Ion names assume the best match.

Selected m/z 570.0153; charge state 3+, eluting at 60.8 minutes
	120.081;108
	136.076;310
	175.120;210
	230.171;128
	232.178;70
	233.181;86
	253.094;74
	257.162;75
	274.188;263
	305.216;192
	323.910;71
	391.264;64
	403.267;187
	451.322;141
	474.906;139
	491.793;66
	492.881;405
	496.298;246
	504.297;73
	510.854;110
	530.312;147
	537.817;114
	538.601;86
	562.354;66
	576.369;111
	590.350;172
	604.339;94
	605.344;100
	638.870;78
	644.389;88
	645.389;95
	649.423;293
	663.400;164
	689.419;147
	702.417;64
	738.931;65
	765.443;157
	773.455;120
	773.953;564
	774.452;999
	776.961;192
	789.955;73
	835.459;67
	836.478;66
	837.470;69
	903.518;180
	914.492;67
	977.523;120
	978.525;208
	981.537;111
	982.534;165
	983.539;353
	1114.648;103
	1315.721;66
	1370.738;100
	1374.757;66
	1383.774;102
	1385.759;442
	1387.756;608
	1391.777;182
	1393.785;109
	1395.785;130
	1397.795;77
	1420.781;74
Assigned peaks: 451.322 y1 | 649.423 y3 | 403.267 y4(2+) | 590.350 b3 | 689.419 b4 | 903.518 b6 | 530.312 b7(2+) | 562.354 a3 | 305.216 tag ion
Peptide: [TMTpro]-EGVVVDRPTK[TMTpro] (good, 90%)
PTMs: a TMTpro tag on the N-terminus and a TMTpro tag on K10 | Elemental formula: C63[13C]14H132N16[15N]4O22 | Calculated monoisotopic mass: 1707.0176 Da | Intensity explained: 15% | Protein match: 28S rRNA (uridine-N(3))-methyltransferase (Spout1, Q3UHX9) | Position in protein: 192-201 | Precursor neutral mass: 1707.024 Da | Order taken from the database: E1-V3, V5-D6, P8-T9

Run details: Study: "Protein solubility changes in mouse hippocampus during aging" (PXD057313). Source organism: Mus musculus. Sample conditions: run type: fraction series; material: hippocampus; fraction: 40. Protein digestion was performed with trypsin. Run on Orbitrap Exploris 480, fragmented with HCD.